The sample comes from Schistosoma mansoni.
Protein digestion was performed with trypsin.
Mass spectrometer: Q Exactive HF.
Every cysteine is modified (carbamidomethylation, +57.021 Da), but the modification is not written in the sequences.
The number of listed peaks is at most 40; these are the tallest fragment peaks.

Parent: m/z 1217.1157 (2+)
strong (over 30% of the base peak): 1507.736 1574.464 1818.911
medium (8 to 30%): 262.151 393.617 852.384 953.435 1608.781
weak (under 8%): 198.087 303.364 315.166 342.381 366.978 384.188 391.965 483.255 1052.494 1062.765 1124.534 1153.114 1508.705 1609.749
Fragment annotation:
262.151: y2
852.384: y7
953.435: y8
1052.494: y9
1507.736: y14
1608.781: y15
1818.911: y17
315.166: b3
384.188: b4-H2O
483.255: b5-H2O
ID: SVQSVNPLTPSSLAVTPQSYDSR
Match probability: 0.90
Formula: C104H169N29O38; Theoretical neutral mass: 2432.2183 Da; Precursor error: -0.6 ppm; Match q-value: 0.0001; Order taken from the database: S1-Q3, S4-N6, P7-L8, P10-A14, P17-D21, S22-R23